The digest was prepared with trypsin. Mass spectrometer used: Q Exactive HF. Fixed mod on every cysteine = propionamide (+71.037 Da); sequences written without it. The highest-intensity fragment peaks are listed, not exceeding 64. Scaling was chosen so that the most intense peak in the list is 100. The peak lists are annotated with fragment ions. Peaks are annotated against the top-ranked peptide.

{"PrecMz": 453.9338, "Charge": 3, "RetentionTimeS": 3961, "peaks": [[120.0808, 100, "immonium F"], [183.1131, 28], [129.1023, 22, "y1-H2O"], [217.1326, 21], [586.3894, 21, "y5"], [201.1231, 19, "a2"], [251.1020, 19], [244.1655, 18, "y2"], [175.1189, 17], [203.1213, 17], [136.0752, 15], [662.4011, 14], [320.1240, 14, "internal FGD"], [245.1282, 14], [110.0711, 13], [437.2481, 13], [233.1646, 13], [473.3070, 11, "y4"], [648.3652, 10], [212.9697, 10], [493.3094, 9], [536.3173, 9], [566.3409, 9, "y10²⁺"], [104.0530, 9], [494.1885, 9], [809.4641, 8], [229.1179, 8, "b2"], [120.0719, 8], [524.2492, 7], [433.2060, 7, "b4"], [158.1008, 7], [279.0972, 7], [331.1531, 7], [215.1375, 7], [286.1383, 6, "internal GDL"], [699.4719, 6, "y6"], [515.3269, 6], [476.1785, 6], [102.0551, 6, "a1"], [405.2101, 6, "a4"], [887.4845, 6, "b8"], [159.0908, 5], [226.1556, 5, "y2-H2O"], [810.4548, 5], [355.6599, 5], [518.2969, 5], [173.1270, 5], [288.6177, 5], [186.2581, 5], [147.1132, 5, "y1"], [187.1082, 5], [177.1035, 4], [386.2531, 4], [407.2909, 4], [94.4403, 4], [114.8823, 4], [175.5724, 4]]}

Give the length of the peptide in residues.
12 residues long.

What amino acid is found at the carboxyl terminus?
It is lysine (K).

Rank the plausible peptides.
EVFGDLLLTKPK
Confidence: 99%

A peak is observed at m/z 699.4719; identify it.
m/z 699.4719, ion y6, the last 6 residues (LLTKPK), charge 1+.